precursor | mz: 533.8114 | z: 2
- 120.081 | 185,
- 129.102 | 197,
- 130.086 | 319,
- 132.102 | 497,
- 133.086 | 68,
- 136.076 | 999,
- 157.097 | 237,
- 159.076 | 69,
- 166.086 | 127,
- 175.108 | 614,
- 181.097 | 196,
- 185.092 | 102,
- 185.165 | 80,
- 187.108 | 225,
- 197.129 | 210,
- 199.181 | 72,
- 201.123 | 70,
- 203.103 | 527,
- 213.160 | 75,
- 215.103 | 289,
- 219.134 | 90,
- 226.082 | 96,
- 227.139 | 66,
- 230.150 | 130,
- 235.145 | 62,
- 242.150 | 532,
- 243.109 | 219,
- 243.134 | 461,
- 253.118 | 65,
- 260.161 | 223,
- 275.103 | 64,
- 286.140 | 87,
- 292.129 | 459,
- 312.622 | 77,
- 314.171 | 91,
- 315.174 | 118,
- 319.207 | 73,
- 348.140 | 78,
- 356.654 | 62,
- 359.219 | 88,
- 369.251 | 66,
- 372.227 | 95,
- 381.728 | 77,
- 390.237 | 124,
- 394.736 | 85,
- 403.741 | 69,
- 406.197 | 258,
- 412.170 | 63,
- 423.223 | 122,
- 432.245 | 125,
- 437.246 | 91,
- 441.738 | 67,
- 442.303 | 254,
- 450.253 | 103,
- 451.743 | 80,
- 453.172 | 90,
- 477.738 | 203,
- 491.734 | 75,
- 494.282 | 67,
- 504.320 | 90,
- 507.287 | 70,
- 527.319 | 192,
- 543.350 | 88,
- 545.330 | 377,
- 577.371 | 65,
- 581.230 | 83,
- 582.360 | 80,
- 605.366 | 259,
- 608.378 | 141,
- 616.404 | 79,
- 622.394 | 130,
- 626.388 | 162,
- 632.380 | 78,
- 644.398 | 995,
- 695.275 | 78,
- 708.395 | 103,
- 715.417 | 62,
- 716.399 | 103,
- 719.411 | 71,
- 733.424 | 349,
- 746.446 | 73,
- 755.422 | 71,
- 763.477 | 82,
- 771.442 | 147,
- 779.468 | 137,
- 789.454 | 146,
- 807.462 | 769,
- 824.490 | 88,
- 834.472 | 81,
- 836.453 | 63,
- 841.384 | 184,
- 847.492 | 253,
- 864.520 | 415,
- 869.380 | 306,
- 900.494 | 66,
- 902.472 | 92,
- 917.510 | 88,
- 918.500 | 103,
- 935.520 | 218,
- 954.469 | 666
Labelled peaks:
mz,ion
132.10,y1+ +I
260.16,y2+ +Q
423.22,y3+ +Y
763.48,y6+ +KLV
864.52,y7+ +T
203.10,b2+ +TT
432.25,b4+ +TK
545.33,b5+ +L
644.40,b6+ +V
807.46,b7+ +Y
935.52,b8+ +Q
242.15,y2-H2O+
243.13,y2-NH3+
406.20,y3-NH3+
746.45,y6-NH3+
847.49,y7-NH3+
185.09,b2-H2O+
286.14,b3-H2O+
527.32,b5-H2O+
626.39,b6-H2O+
789.45,b7-H2O+
917.51,b8-H2O+
918.50,b8-NH3+
175.11,a2+
616.40,a6+
779.47,a7+
185.17,int LV-CO
213.16,int LV
230.15,int TK
292.13,int YQ
442.30,int TKLV
504.32,int KLVY
136.08,imm(Y)
Candidates, best first:
- TTTKLVYQI: confident
Calculated mass: 1065.6070 Da
Error: +1.2 ppm
Share of listed intensity explained: 54%
Cleavages seen: 7 of 8
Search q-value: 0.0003
From protein: DNA (cytosine-5)-methyltransferase 1 (DNMT1, P26358)
Order not fixed by the main ion series: none

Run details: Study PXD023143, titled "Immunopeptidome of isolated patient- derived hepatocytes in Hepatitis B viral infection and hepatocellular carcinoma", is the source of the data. Species sampled: Homo sapiens. Protease treatment was omitted before the peptides were measured. Spectra were acquired by HCD fragmentation; the instrument was Orbitrap Fusion Lumos.